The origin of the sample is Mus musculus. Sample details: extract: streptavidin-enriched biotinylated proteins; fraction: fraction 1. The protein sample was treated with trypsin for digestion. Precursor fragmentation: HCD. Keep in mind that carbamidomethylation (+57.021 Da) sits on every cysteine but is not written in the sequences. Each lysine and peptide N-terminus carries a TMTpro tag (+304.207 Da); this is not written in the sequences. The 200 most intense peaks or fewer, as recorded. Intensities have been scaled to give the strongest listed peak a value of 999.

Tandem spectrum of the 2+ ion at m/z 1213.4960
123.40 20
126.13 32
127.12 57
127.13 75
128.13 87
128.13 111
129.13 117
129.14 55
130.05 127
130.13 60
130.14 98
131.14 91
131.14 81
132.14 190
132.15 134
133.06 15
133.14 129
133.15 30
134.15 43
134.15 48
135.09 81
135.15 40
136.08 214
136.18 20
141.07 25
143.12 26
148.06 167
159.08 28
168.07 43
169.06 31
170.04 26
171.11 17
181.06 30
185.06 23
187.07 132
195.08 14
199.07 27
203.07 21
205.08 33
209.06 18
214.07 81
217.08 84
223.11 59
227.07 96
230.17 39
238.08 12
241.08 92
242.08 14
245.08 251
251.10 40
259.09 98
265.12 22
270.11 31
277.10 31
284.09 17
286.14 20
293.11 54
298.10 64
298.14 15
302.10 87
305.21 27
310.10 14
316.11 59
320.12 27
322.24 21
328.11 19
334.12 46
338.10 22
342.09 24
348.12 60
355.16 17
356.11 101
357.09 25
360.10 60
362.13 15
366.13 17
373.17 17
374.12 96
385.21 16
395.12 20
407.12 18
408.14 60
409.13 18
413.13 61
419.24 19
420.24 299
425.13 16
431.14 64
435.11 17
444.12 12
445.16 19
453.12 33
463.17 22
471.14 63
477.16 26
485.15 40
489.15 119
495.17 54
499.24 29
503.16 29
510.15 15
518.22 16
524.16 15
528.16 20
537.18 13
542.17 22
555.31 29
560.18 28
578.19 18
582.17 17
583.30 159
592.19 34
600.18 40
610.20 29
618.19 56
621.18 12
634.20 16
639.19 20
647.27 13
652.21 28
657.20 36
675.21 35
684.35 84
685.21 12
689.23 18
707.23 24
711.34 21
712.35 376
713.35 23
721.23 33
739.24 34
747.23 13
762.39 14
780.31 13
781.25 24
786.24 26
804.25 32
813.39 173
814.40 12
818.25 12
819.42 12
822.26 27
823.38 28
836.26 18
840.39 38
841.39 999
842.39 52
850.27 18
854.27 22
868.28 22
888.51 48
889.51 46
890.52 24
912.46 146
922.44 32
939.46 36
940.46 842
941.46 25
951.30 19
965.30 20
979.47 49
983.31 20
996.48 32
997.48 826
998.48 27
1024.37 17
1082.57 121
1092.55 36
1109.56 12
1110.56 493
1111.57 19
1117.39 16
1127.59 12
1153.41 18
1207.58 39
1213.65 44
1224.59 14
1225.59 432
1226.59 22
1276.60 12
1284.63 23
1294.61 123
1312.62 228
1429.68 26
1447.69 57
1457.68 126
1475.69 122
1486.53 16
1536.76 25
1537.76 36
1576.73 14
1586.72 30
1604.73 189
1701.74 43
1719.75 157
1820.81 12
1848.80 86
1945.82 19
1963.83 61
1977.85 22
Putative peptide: DYEEVGIDSYEDEDEGEE
Conf.: confident, 99%
Modifications: only the fixed ones
Explained peaks: 126.13 (reporter ion) | 127.12 (reporter ion) | 127.13 (reporter ion) | 128.13 (reporter ion) | 128.13 (reporter ion) | 129.13 (reporter ion) | 129.14 (reporter ion) | 130.05 (y1-H2O) | 130.13 (reporter ion) | 130.14 (reporter ion) | 131.14 (reporter ion) | 131.14 (reporter ion) | 132.14 (reporter ion) | 132.15 (reporter ion) | 133.14 (reporter ion) | 133.15 (reporter ion) | 134.15 (reporter ion) | 134.15 (reporter ion) | 135.15 (reporter ion) | 136.08 (immonium Y) | 143.12 (int. GI-CO) | 148.06 (y1) | 159.08 (int. EG-CO) | 169.06 (int. EG-H2O) | 171.11 (int. GI) | 185.06 (int. DS-H2O) | 187.07 (int. EG) | 203.07 (int. DS) | 217.08 (int. ED-CO) | 223.11 (int. SY-CO) | 227.07 (int. ED-H2O) | 245.08 (int. ED) | 251.10 (int. SY) | 259.09 (y2-H2O) | 265.12 (int. YE-CO) | 277.10 (y2) | 284.09 (int. DEG-H2O) | 286.14 (int. EVG) | 293.11 (int. YE) | 302.10 (int. DEG) | 305.21 (whole tag) | 316.11 (y3-H2O) | 334.12 (y3) | 342.09 (int. DED-H2O) | 348.12 (int. DSY-H2O) | 356.11 (int. EDE-H2O) | 360.10 (int. DED) | 366.13 (int. DSY) | 373.17 (int. GIDS) | 374.12 (int. EDE) | 385.21 (int. VGID) | 408.14 (int. YED) | 420.24 (b1) | 431.14 (int. EDEG) | 445.16 (y4-H2O) | 463.17 (y4) | 489.15 (int. EDED) | 495.17 (int. DSYE) | 537.18 (int. YEDE) | 555.31 (a2) | 560.18 (y5-H2O) | 578.19 (y5) | 583.30 (b2) | 684.35 (a3) | 689.23 (y6-H2O) | 707.23 (y6) | 712.35 (b3) | 713.35 (b3 M+1) | 804.25 (y7-H2O) | 813.39 (a4) | 814.40 (a4 M+1) | 822.26 (y7) | 823.38 (b4-H2O) | 841.39 (b4) | 842.39 (b4 M+1) | 912.46 (a5) | 922.44 (b5-H2O) | 940.46 (b5) | 941.46 (b5 M+1) | 951.30 (y8) | 979.47 (b6-H2O) | 997.48 (b6) | 998.48 (b6 M+1) | 1082.57 (a7) | 1092.55 (b7-H2O) | 1110.56 (b7) | 1111.57 (b7 M+1) | 1207.58 (b8-H2O) | 1225.59 (b8) | 1226.59 (b8 M+1) | 1284.63 (a9) | 1294.61 (b9-H2O) | 1312.62 (b9) | 1447.69 (a10) | 1457.68 (b10-H2O) | 1475.69 (b10) | 1486.53 (y13) | 1576.73 (a11) | 1586.72 (b11-H2O) | 1604.73 (b11) | 1701.74 (b12-H2O) | 1719.75 (b12) | 1820.81 (a13) | 1848.80 (b13) | 1945.82 (b14-H2O) | 1963.83 (b14)